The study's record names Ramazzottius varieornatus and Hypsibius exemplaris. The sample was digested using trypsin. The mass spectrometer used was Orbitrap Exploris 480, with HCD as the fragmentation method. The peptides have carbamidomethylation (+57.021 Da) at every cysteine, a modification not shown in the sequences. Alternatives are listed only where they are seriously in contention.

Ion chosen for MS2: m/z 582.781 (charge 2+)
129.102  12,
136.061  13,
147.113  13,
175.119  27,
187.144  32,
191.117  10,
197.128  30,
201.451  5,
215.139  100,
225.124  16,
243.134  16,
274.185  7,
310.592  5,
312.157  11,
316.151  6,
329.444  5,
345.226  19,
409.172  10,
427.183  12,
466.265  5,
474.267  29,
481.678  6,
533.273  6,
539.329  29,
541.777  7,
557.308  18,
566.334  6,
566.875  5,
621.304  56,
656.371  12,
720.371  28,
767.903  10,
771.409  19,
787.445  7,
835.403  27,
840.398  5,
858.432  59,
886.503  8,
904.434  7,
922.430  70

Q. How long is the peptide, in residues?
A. The peptide is 10 residues long.

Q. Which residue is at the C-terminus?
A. Arginine [R].

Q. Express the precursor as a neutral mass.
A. 1163.547 Da, found by subtracting 1.00728 from the m/z and multiplying the difference by 2.

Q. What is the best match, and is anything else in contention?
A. ELSDVM[Oxidation]EAVR
Certainty: 99%
Not ruled out: n/a

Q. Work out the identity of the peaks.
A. 175.119 is y1, 215.139 is a2, 225.124 is b2-H2O, 243.134 is b2, 274.185 is y2, 312.157 is b3-H2O, 316.151 is int LSD, 345.226 is y3, 427.183 is b4-H2O, 474.267 is y4, 557.308 is y5-CH4SO, 621.304 is y5, 656.371 is y6-CH4SO, 720.371 is y6, 835.403 is y7, 858.432 is y8-CH4SO, 922.430 is y8